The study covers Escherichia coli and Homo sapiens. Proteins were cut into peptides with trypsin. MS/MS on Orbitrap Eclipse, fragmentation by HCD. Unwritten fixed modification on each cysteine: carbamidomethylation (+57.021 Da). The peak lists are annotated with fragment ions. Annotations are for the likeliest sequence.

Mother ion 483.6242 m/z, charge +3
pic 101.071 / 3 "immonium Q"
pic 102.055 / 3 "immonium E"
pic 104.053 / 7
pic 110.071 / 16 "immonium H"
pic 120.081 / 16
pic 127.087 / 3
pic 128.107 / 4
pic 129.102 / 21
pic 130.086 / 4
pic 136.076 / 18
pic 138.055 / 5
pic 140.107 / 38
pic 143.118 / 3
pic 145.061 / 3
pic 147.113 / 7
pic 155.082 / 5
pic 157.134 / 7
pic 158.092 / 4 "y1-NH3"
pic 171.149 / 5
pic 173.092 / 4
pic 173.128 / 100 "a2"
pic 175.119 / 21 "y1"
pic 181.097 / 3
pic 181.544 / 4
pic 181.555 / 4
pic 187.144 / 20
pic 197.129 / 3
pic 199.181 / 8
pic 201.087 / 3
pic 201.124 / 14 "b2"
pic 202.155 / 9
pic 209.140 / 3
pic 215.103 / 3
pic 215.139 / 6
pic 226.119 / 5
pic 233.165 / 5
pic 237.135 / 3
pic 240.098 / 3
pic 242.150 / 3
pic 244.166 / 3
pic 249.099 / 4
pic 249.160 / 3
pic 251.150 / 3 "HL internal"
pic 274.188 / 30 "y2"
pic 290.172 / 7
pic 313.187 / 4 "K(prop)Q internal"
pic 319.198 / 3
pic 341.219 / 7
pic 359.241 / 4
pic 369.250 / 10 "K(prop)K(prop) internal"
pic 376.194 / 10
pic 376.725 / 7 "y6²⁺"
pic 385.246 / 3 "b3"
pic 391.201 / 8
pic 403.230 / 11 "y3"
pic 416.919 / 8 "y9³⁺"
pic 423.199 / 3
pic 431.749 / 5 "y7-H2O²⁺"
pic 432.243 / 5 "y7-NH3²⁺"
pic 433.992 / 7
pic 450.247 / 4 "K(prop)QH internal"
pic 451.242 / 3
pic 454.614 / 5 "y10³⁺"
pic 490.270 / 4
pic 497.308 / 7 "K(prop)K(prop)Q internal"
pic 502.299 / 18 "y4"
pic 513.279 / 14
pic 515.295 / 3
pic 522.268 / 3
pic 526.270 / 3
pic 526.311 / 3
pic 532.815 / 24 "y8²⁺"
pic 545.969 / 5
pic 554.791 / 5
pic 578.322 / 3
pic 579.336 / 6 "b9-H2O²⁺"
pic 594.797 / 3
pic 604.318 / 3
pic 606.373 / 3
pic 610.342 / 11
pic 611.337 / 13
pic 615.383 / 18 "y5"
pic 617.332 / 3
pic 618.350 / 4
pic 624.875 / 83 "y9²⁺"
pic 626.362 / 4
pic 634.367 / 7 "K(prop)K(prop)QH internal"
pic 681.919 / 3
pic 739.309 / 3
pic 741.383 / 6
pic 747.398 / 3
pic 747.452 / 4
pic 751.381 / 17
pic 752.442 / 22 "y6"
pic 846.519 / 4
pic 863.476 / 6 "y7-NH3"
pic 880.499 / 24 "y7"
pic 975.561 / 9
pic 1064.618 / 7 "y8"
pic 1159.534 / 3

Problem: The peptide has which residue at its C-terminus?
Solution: Arginine, i.e. R.

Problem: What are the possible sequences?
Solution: SIK(prop)K(prop)QHLVEVR
Confidence: 0.90
Alternative assignments: none found